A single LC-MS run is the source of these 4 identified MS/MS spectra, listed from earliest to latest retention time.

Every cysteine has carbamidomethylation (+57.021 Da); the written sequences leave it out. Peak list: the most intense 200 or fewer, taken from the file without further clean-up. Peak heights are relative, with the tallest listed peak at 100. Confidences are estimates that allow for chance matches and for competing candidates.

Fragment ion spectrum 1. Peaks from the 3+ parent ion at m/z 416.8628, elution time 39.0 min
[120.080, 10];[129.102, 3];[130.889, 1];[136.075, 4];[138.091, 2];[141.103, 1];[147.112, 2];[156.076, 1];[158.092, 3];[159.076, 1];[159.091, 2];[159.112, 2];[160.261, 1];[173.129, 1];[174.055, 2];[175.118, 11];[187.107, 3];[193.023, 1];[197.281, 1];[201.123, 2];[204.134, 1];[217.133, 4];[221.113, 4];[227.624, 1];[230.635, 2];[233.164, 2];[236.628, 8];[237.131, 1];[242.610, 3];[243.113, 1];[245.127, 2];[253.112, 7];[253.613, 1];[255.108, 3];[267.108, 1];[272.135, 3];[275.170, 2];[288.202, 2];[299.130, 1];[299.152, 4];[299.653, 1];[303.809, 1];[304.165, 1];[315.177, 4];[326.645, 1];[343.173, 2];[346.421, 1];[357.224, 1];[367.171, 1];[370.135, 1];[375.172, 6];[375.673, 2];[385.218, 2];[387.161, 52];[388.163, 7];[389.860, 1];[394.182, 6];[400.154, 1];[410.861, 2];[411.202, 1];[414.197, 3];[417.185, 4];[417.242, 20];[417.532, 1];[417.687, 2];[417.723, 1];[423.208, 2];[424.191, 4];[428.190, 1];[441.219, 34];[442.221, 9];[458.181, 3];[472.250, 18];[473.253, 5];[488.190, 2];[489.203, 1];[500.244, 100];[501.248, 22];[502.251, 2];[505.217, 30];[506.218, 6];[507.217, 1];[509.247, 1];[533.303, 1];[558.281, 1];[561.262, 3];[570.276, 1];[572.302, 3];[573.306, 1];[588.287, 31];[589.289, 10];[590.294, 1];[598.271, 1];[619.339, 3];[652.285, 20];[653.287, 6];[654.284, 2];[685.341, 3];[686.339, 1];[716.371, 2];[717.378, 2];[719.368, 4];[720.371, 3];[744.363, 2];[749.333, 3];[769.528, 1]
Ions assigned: 120.08 is imm(F) | 158.09 is y1-NH3 | 175.12 is y1 | 217.13 is int(PF-CO) | 221.11 is y5-CH4SO^2 | 245.13 is int(PF) | 253.11 is y5^2 | 253.61 is y5^2 M+1 | 255.11 is b2-NH3 | 272.14 is b2 | 299.15 is b5^2 | 299.65 is b5^2 M+1 | 315.18 is y3-CH4SO | 326.65 is y6^2 | 343.17 is y7-CH4SO^2 | 370.14 is b3-NH3 | 375.17 is y7^2 | 375.67 is y7^2 M+1 | 385.22 is int(RDL) | 387.16 is b3 | 388.16 is b3 M+1 | 410.86 is prec-H2O^3 | 428.19 is int(PFGS[Dehydrated]G) | 441.22 is y5-CH4SO | 442.22 is y5-CH4SO M+1 | 472.25 is a4 | 473.25 is a4 M+1 | 488.19 is y5-NH3 | 500.24 is b4 | 501.25 is b4 M+1 | 502.25 is b4 M+2 | 505.22 is y5 | 506.22 is y5 M+1 | 507.22 is y5 M+2 | 588.29 is y6-CH4SO | 589.29 is y6-CH4SO M+1 | 590.29 is y6-CH4SO M+2 | 652.29 is y6 | 653.29 is y6 M+1 | 685.34 is y7-CH4SO | 686.34 is y7-CH4SO M+1 | 716.37 is a6 | 717.38 is a6 M+1 | 744.36 is b6 | 749.33 is y7
Potential peptides:
1) DRDLPFGS[Dehydrated]GM[Oxidation]R	0.85
2) anything else	0.15

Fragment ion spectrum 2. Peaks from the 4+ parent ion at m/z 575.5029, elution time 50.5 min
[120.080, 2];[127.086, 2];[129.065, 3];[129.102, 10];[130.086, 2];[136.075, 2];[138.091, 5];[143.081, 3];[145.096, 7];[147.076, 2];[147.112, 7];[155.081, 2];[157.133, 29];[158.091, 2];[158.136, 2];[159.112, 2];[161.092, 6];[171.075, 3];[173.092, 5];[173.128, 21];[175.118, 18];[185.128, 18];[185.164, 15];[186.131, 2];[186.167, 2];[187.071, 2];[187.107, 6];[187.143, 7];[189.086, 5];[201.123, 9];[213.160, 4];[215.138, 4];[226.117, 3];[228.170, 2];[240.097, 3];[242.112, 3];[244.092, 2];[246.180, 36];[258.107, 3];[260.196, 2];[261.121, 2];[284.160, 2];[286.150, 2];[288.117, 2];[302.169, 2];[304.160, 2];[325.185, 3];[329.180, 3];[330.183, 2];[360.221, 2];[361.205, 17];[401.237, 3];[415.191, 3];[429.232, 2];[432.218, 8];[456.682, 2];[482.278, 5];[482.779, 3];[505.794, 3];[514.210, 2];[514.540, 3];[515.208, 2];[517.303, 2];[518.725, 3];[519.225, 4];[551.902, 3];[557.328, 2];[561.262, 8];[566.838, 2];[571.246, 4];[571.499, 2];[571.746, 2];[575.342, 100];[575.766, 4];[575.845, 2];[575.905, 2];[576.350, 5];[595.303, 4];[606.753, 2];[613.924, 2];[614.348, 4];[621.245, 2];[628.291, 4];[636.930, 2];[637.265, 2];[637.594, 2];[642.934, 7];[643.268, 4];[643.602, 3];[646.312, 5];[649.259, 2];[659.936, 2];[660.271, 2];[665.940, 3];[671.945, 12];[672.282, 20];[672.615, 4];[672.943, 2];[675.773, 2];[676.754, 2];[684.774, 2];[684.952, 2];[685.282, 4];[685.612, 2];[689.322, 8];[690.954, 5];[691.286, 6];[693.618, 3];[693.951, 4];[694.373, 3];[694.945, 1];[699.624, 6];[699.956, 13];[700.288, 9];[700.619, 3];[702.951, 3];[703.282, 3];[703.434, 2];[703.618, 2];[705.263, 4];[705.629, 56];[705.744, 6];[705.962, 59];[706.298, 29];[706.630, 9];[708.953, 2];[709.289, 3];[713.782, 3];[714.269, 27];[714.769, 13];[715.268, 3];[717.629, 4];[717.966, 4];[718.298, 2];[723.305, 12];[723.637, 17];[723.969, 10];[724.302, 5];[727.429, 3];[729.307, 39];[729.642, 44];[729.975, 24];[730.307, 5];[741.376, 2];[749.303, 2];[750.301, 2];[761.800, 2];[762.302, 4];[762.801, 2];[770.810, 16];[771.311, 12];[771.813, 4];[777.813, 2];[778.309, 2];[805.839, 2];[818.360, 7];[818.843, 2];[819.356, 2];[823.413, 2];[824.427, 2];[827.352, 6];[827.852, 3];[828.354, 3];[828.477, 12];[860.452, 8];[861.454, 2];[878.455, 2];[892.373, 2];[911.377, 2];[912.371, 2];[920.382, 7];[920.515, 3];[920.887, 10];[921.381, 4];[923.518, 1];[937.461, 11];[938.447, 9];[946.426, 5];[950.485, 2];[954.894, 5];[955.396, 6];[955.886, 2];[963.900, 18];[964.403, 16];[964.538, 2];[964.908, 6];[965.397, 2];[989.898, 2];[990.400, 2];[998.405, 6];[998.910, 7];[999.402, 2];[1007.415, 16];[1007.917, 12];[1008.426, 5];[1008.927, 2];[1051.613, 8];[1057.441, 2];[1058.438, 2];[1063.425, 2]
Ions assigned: 157.13 is a2 | 158.09 is y1-NH3 | 158.14 is a2 M+1 | 175.12 is y1 | 185.13 is b2 | 186.13 is b2 M+1 | 286.15 is y2-H2O | 304.16 is y2 | 415.19 is y3-NH3 | 432.22 is y3 | 515.21 is int(QEQE) | 561.26 is y4 | 571.25 is prec-NH3^4 | 571.50 is prec-NH3^4 M+1 | 571.75 is prec-NH3^4 M+2 | 628.29 is b7-H2O | 676.75 is y10-H2O^2 | 689.32 is y5 | 705.26 is y11-H2O^2 | 714.27 is y11^2 | 714.77 is y11^2 M+1 | 715.27 is y11^2 M+2 | 741.38 is b8-H2O | 761.80 is y12-H2O^2 | 762.30 is y12-NH3^2 | 762.80 is y12-NH3^2 M+1 | 770.81 is y12^2 | 771.31 is y12^2 M+1 | 771.81 is y12^2 M+2 | 818.36 is y6 | 818.84 is y13-NH3^2 | 827.35 is y13^2 | 827.85 is y13^2 M+1 | 828.35 is y13^2 M+2 | 911.38 is y15-H2O^2 | 920.38 is y15^2 | 920.89 is y15^2 M+1 | 921.38 is y15^2 M+2 | 946.43 is y7 | 954.89 is y16-H2O^2 | 955.40 is y16-H2O^2 M+1 | 963.90 is y16^2 | 964.40 is y16^2 M+1 | 964.91 is y16^2 M+2 | 998.41 is y17-H2O^2 | 998.91 is y17-H2O^2 M+1 | 1007.42 is y17^2 | 1007.92 is y17^2 M+1 | 1008.43 is y17^2 M+2 | 1008.93 is y17^2 M+3
Potential peptides:
1) IATSSGEILGEQEQEQEQER plus a calcium ion in place of two protons (+37.947 Da), site not determined	0.90

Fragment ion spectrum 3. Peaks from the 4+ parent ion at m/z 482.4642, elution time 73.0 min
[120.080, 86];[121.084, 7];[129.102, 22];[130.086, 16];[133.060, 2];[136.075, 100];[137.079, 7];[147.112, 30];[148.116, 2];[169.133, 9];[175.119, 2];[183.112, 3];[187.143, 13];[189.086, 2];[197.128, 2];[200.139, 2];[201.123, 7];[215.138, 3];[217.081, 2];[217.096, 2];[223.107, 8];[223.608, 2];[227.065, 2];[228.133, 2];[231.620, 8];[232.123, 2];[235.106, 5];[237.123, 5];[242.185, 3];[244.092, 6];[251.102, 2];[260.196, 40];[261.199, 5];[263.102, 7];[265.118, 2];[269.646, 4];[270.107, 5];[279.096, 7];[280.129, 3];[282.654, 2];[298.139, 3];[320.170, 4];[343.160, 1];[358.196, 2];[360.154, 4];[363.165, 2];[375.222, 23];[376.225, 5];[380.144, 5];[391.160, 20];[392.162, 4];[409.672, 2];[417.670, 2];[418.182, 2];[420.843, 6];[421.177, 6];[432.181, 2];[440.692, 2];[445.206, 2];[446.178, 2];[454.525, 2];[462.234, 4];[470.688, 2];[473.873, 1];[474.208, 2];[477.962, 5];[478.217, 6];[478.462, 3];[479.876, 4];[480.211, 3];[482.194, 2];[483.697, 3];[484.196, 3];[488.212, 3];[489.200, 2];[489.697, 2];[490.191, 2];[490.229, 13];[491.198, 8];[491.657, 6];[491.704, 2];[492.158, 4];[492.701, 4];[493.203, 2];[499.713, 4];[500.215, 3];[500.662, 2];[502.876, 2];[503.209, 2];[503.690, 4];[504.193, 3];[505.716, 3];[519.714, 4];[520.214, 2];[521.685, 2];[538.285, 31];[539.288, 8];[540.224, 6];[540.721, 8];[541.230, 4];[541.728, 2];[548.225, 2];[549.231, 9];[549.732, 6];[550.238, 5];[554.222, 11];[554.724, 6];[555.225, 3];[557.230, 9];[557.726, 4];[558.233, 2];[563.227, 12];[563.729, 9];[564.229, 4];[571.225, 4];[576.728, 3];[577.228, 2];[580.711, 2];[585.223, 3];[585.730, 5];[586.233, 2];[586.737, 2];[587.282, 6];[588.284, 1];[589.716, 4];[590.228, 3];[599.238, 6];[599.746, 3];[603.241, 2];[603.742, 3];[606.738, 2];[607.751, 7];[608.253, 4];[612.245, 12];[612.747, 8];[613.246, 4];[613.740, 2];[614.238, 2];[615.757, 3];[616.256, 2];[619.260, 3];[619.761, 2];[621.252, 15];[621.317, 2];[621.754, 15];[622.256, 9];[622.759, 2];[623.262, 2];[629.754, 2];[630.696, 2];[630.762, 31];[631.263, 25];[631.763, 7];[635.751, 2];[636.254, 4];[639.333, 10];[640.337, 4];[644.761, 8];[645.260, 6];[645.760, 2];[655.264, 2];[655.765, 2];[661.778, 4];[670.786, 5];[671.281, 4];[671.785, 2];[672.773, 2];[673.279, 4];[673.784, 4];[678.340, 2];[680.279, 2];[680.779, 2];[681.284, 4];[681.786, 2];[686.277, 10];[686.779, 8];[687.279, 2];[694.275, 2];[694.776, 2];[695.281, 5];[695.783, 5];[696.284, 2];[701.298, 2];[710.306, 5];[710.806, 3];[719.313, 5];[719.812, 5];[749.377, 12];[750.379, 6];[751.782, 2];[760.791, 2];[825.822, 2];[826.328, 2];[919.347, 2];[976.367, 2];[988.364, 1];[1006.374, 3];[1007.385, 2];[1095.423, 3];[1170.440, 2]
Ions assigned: 120.08 is imm(F) | 121.08 is imm(F) M+1 | 129.10 is y1-H2O | 130.09 is y1-NH3 | 136.08 is imm(Y) | 137.08 is imm(Y) M+1 | 147.11 is y1 | 148.12 is y1 M+1 | 169.13 is int(VP-CO) | 197.13 is int(VP) | 200.14 is int(QV-CO) | 223.11 is int(SY-CO) | 228.13 is int(QV) | 235.11 is a2 | 237.12 is int(YT-CO) | 242.19 is y2-H2O | 244.09 is int(DQ) | 251.10 is int(SY) | 260.20 is y2 | 261.20 is y2 M+1 | 263.10 is b2 | 265.12 is int(YT) | 269.65 is y4^2 | 279.10 is int(YD) | 320.17 is y5^2 | 343.16 is int(DQV) | 358.20 is y3-NH3 | 363.17 is a3 | 375.22 is y3 | 376.23 is y3 M+1 | 380.14 is int(TYD) | 391.16 is b3 | 392.16 is b3 M+1 | 462.23 is a4 | 477.96 is prec-H2O^4 | 478.22 is prec-H2O^4 M+1 | 490.23 is b4 | 538.29 is y4 | 539.29 is y4 M+1 | 576.73 is y10-H2O^2 | 577.23 is y10-H2O^2 M+1 | 585.73 is y10^2 | 586.23 is y10^2 M+1 | 586.74 is y10^2 M+2 | 587.28 is b5 | 588.28 is b5 M+1 | 612.25 is y11-H2O^2 | 612.75 is y11-H2O^2 M+1 | 613.25 is y11-H2O^2 M+2 | 621.25 is y11^2 | 621.32 is y5-H2O | 621.75 is y11^2 M+1 | 622.26 is y11^2 M+2 | 622.76 is y11^2 M+3 | 639.33 is y5 | 640.34 is y5 M+1 | 661.78 is y12-H2O^2 | 670.79 is y12^2 | 671.28 is y12^2 M+1 | 671.79 is y12^2 M+2 | 710.31 is y13-H2O^2 | 710.81 is y13-H2O^2 M+1 | 719.31 is y13^2 | 719.81 is y13^2 M+1
Potential peptides:
1) FDQVPVAADGSYTYDLK with a calcium ion in place of two protons (+37.947 Da); the site is not settled	0.90

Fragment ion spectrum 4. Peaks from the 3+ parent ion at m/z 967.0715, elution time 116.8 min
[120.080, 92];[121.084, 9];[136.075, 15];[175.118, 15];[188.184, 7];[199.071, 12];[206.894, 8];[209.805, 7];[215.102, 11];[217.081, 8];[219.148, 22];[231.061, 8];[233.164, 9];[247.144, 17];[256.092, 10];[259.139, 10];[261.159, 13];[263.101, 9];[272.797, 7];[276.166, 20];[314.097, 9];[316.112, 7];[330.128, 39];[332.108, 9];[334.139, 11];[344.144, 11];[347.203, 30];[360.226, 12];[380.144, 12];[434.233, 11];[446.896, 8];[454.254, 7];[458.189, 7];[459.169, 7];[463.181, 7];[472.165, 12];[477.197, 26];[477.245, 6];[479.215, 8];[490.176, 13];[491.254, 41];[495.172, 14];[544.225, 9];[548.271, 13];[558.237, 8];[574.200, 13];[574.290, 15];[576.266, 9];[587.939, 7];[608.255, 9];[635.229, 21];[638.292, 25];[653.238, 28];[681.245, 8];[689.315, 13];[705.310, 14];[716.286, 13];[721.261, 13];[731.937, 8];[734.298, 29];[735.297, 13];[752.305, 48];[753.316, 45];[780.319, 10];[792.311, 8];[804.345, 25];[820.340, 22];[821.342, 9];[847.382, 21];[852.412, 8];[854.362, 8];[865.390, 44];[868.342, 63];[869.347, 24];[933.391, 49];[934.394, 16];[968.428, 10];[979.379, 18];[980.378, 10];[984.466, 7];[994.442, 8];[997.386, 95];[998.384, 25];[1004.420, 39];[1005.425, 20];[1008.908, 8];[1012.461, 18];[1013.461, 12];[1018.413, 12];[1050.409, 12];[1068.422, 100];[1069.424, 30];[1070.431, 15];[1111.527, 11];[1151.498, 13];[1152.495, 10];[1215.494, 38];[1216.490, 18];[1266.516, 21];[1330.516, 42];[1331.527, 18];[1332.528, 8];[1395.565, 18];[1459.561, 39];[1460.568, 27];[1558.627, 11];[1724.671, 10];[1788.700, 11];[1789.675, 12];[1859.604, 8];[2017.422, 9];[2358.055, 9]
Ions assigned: 120.08 is imm(F) | 121.08 is imm(F) M+1 | 136.08 is imm(Y) | 175.12 is y1 | 199.07 is int(TD-H2O) | 215.10 is int(VD) | 217.08 is int(TD) | 219.15 is int(FV-CO) | 231.06 is int(DD) | 233.16 is int(IF-CO) | 247.14 is int(FV) | 256.09 is b3-H2O | 259.14 is y2-NH3 | 261.16 is int(IF) | 263.10 is int(DF) | 276.17 is y2 | 314.10 is int(DSE-H2O) | 316.11 is int(AED) | 330.13 is int(VDD) | 332.11 is int(DSE) | 334.14 is int(DFA) | 344.14 is int(DVE) | 347.20 is y3 | 360.23 is int(VIF) | 380.14 is int(SEY) | 434.23 is y4 | 459.17 is int(DDVE) | 463.18 is int(EDFA) | 472.17 is b5-H2O | 477.20 is int(FVDD) | 479.22 is int(SEYV) | 490.18 is b5 | 491.25 is y5 | 495.17 is int(DSEY) | 574.29 is y6-CH4SO | 608.26 is y11^2 | 635.23 is b6-H2O | 638.29 is y6 | 653.24 is b6 | 689.32 is y7-CH4SO | 734.30 is b7-H2O | 735.30 is b7-H2O M+1 | 752.31 is b7 | 804.35 is y8-CH4SO | 847.38 is b8-H2O | 865.39 is b8 | 868.34 is y8 | 869.35 is y8 M+1 | 933.39 is y9-CH4SO | 934.39 is y9-CH4SO M+1 | 979.38 is y9-H2O | 980.38 is y9-H2O M+1 | 984.47 is a9 | 994.44 is b9-H2O | 997.39 is y9 | 998.38 is y9 M+1 | 1004.42 is y10-CH4SO | 1005.43 is y10-CH4SO M+1 | 1008.91 is y18-H2O^2 | 1012.46 is b9 | 1013.46 is b9 M+1 | 1050.41 is y10-H2O | 1068.42 is y10 | 1069.42 is y10 M+1 | 1070.43 is y10 M+2 | 1111.53 is b10 | 1151.50 is y11-CH4SO | 1152.50 is y11-CH4SO M+1 | 1215.49 is y11 | 1216.49 is y11 M+1 | 1266.52 is y12-CH4SO | 1330.52 is y12 | 1331.53 is y12 M+1 | 1332.53 is y12 M+2 | 1395.57 is y13-CH4SO | 1459.56 is y13 | 1460.57 is y13 M+1 | 1558.63 is y14 | 1724.67 is y16-CH4SO
Potential peptides:
1) GTDSEYVIFVDDVEDFAEDDM[Oxidation]GSATR	0.99

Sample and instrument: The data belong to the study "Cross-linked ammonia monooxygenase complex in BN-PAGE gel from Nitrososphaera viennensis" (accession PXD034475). The biological material was derived from Nitrososphaera viennensis EN76. Sample conditions: strain: EN76; material: membrane protein complex (ammonia monooxygenase band); treatment: DSSO cross-linking; medium: freshwater medium with ammonium chloride and pyruvate, continuous culture; extract: DDM membrane extract, BN-PAGE band 7. Digestion protease: trypsin. Recorded with HCD fragmentation (instrument: Q Exactive HF).